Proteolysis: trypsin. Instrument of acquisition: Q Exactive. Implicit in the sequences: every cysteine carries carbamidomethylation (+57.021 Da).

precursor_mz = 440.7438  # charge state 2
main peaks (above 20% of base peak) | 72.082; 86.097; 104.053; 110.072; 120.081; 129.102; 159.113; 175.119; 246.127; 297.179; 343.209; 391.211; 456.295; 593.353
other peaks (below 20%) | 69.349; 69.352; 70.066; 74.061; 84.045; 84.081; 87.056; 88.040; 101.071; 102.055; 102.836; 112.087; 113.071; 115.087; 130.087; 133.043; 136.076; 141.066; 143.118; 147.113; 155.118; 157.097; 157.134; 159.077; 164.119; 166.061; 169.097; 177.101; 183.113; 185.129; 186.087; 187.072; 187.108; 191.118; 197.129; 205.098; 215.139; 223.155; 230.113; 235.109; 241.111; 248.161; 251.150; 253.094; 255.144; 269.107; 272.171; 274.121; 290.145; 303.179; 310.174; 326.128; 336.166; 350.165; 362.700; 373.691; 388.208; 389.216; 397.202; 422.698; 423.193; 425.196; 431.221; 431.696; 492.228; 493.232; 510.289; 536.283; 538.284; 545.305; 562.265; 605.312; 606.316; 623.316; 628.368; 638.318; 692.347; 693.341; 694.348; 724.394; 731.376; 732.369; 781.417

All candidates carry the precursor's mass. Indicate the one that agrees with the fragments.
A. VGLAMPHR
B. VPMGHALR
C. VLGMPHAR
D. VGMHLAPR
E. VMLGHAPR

It is D, VGMHLAPR. A count of matched b and y ions gives 6 for A, 4 for B, 3 for C, 13 for D and 6 for E.

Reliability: 99%
Marked peaks: 70.066 -> imm. P, 72.082 -> imm. V, 86.097 -> imm. L/I, 104.053 -> imm. M, 110.072 -> imm. H, 112.087 -> imm. R-NH3, 129.102 -> a2+, 157.097 -> b2+, 157.134 -> internal LA-CO, 169.097 -> internal AP, 175.119 -> y1+, 185.129 -> internal LA, 223.155 -> internal HL-CO, 241.111 -> internal MH-CO, 251.150 -> internal HL, 255.144 -> y2-NH3+, 269.107 -> internal MH, 272.171 -> y2+, 297.179 -> y5++, 326.128 -> internal GMH, 343.209 -> y3+, 362.700 -> y6++, 391.211 -> y7++, 397.202 -> a4+, 425.196 -> b4+, 456.295 -> y4+, 510.289 -> a5+, 538.284 -> b5+, 593.353 -> y5+, 724.394 -> y6+, 781.417 -> y7+